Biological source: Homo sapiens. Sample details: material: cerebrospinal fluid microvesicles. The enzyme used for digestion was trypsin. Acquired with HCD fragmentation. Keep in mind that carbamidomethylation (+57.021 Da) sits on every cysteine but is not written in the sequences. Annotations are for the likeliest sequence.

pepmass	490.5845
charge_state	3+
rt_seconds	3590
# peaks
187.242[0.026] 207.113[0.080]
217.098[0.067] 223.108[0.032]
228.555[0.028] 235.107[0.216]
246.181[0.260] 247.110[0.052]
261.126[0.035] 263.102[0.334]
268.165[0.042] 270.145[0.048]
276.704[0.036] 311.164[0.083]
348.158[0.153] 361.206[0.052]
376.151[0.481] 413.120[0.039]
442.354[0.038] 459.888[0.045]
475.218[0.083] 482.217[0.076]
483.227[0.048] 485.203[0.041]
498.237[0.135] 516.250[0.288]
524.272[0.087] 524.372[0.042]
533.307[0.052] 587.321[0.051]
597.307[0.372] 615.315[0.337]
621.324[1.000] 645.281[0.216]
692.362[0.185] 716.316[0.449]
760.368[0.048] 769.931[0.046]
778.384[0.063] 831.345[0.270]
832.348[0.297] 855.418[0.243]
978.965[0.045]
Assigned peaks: 246.181 (y2+ +VK), 361.206 (y3+ +D), 524.272 (y4+ +Y), 621.324 (y5+ +P), 311.164 (y5++), 692.362 (y6+ +A), 855.418 (y7+ +Y), 247.110 (b2+ +VM[Oxidation]), 348.158 (b3+ +T), 516.250 (b5+ +PA), 615.315 (b6+ +V), 778.384 (b7+ +Y), 498.237 (b5-H2O+), 597.307 (b6-H2O+), 760.368 (b7-H2O+), 587.321 (a6+), 207.113 (internal YA-CO), 235.107 (internal YA), 268.165 (internal PAV), 270.145 (internal TPA), 376.151 (internal PYD), 475.218 (internal PYDV)
Ranked matches:
1. VM[Oxidation]TPAVYAPYDVK (99%)
Mods: oxidation on M2
Calculated mass: 1468.7272 Da
Precursor error: +3.0 ppm
Matched intensity: 66%
Backbone bonds with an ion: 9 of 12
Protein match: Neural cell adhesion molecule L1-like protein (CHL1, O00533)
Location: 772-784
Stretches of unproven order: V1-M2, P4-A5, V12-K13